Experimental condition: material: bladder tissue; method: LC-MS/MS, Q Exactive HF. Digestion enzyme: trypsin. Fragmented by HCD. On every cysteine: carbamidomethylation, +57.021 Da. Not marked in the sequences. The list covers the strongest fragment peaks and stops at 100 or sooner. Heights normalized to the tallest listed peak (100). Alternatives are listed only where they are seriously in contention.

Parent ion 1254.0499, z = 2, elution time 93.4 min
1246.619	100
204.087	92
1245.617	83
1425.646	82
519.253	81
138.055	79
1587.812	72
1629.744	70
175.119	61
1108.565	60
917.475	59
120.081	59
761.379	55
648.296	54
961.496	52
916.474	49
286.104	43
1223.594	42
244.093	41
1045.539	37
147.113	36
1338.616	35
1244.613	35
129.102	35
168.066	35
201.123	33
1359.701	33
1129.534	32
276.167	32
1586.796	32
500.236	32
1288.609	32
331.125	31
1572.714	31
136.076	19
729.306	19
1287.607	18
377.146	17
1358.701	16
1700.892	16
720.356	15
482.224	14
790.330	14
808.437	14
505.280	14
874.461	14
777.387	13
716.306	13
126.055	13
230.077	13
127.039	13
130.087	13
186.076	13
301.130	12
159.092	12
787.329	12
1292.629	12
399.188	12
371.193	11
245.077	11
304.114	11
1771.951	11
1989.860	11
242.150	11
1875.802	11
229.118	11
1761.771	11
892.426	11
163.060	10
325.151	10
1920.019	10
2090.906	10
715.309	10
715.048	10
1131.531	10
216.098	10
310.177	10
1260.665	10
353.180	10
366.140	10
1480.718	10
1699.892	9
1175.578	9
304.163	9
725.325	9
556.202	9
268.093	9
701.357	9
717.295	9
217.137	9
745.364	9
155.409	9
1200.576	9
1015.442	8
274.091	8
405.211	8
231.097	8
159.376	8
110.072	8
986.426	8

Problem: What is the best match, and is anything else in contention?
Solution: ESSITNDMGFSDDFSLLESQER - 99%

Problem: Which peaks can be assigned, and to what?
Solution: 175.119 -> y1, 304.163 -> y2, 519.253 -> y4, 648.296 -> y5, 761.379 -> y6, 874.461 -> y7, 961.496 -> y8, 1108.565 -> y9, 1223.594 -> y10, 1338.616 -> y11, 1425.646 -> y12, 1572.714 -> y13, 1629.744 -> y14, 1875.802 -> y16, 1989.860 -> y17, 2090.906 -> y18, 304.114 -> b3, 986.426 -> y17-H2O^2+, 286.104 -> b3-H2O, 399.188 -> b4-H2O, 500.236 -> b5-H2O, 729.306 -> b7-H2O, 331.125 -> internal TND, 120.081 -> Imm-F

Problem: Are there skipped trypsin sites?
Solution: None present.

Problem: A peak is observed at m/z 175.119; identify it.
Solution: The peak at m/z 175.119 is the ion y1, which here means the last residue (R), charge 1+.